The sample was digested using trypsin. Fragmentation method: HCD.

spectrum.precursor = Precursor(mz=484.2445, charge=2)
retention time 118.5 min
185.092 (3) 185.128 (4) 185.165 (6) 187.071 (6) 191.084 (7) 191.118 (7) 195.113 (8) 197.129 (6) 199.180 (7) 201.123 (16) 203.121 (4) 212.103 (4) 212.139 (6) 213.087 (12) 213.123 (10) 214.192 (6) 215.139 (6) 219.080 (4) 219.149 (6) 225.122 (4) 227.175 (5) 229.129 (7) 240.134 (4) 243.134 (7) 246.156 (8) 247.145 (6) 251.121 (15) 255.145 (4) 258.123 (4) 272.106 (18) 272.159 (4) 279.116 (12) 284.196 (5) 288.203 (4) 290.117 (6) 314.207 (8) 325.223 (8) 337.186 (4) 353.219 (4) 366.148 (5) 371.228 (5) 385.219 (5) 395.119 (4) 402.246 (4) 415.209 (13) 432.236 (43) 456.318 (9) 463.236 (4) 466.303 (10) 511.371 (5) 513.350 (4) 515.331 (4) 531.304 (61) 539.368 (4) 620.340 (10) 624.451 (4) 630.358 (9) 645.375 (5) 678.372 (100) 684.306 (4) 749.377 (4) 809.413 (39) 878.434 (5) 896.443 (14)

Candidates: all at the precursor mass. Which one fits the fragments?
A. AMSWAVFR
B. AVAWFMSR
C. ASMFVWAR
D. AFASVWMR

Select C (ASMFVWAR).

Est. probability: 99%
Peaks accounted for:
191.08,internal-SM-28
219.08,internal-SM
219.15,internal-FV-28
229.13,y2-17
246.16,y2
247.15,internal-FV
251.12,internal-MF-28
258.12,internal-WA
272.11,b3-18
279.12,internal-MF
290.12,b3
366.15,internal-SMF
415.21,y3-17
432.24,y3
531.30,y4
678.37,y5
809.41,y6
878.43,y7-18
896.44,y7